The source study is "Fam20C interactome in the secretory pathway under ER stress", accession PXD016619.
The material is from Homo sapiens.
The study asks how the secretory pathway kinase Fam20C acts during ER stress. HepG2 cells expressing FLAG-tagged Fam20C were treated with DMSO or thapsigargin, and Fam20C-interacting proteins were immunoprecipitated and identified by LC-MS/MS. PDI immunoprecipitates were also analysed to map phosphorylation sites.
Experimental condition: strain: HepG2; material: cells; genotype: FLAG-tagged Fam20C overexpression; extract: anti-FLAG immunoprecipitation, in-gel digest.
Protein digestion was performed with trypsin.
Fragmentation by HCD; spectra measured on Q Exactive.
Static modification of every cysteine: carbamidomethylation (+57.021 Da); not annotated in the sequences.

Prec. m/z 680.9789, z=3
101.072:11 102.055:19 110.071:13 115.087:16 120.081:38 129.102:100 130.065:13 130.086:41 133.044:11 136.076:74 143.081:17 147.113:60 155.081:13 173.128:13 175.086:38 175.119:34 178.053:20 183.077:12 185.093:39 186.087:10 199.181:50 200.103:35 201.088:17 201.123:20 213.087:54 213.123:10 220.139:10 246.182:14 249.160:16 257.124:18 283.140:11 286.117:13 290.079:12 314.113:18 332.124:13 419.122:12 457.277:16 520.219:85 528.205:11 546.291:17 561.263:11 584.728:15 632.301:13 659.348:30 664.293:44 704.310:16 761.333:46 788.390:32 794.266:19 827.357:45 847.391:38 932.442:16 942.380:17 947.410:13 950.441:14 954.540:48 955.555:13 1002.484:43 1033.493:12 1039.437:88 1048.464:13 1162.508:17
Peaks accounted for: {"102.055": "imm E", "129.102": "b2++", "130.086": "y1-NH3", "133.044": "imm C(cam)", "136.076": "imm Y", "147.113": "y1", "183.077": "int(AE-H2O)", "185.093": "int(DP-CO)", "201.088": "int(AE)", "213.087": "int(DP)", "220.139": "b4-H2O++", "246.182": "y2", "290.079": "int(CE)", "314.113": "int(EW[Oxidation]-H2O)", "332.124": "int(EW[Oxidation])", "419.122": "int(CEE)", "457.277": "b4", "520.219": "y8++", "659.348": "b5", "664.293": "y5", "788.390": "b6", "794.266": "int(PDYCEE)", "827.357": "y6", "942.380": "y7", "1002.484": "b8", "1039.437": "y8"}
Matches:
* KKAEW[Oxidation]EVDPDYCEEVK, probability 0.85
Elemental formula: C89H133N21O32S; Monoisotopic mass: 2039.9146 Da; Matched intensity: 56%; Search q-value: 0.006; Protein: Extracellular serine/threonine protein kinase FAM20C (FAM20C, Q8IXL6); Species: Homo sapiens; Observed mass: 2039.915 Da